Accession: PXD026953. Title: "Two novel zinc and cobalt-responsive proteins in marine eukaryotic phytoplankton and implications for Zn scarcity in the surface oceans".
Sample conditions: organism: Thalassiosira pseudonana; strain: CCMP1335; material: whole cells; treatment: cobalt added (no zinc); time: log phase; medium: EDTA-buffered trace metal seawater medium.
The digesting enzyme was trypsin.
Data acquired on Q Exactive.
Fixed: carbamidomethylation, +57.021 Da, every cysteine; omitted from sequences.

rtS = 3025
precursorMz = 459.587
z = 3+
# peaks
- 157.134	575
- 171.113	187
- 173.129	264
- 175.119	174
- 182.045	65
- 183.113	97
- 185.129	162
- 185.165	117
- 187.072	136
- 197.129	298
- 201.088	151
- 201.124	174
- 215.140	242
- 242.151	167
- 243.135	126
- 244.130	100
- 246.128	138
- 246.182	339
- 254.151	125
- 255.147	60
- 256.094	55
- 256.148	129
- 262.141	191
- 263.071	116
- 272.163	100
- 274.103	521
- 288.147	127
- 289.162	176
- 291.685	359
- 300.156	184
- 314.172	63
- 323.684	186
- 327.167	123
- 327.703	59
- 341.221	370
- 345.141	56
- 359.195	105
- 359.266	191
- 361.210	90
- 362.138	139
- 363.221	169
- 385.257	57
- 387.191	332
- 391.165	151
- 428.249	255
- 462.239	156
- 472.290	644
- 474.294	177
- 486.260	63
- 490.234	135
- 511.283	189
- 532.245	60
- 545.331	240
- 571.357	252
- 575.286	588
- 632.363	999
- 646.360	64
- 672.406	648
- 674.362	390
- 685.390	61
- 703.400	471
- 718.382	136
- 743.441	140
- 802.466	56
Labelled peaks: 246.182 is y2; 359.266 is y3; 545.331 is y5; 632.363 is y6; 703.400 is y7; 802.466 is y8; 185.129 is b2; 428.249 is b4; 575.286 is b5; 288.147 is b5(2+); 674.362 is b6; 685.390 is y7-H2O; 157.134 is a2; 646.360 is a6; 256.094 is internal SGE-H2O; 274.103 is internal SGE; 300.156 is internal GEL; 345.141 is internal ASGE; 362.138 is internal DM[Oxidation]V; 387.191 is internal SGEL; 391.165 is internal KDM[Oxidation]; 490.234 is internal KDM[Oxidation]V
Sequences that fit:
#1 ALKDM[Oxidation]VASGELVK	99%
Elemental formula: C59H105N15O20S | Calculated monoisotopic mass: 1375.7381 Da | Cleavages seen: 8 of 12 | Neutral mass: 1375.739 Da